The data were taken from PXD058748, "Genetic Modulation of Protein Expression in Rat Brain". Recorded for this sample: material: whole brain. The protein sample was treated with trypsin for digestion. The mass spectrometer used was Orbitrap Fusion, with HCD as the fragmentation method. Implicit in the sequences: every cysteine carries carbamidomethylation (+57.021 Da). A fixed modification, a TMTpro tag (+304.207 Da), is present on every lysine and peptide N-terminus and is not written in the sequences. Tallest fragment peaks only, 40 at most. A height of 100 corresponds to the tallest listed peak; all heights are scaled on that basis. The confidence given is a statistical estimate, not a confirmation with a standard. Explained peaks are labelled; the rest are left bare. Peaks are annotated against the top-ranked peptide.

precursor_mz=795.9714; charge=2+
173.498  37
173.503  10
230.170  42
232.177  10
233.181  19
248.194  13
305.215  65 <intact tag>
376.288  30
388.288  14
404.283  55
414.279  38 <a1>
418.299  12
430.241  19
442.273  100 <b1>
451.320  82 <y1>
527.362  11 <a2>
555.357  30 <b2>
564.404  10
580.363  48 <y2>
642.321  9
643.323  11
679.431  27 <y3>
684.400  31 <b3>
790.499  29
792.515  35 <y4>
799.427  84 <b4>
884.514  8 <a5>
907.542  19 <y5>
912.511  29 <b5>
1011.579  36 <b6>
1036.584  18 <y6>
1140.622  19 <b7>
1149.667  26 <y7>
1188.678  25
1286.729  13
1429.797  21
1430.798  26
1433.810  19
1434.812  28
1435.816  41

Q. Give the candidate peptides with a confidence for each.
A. HLEDLVEK
Confidence: 0.99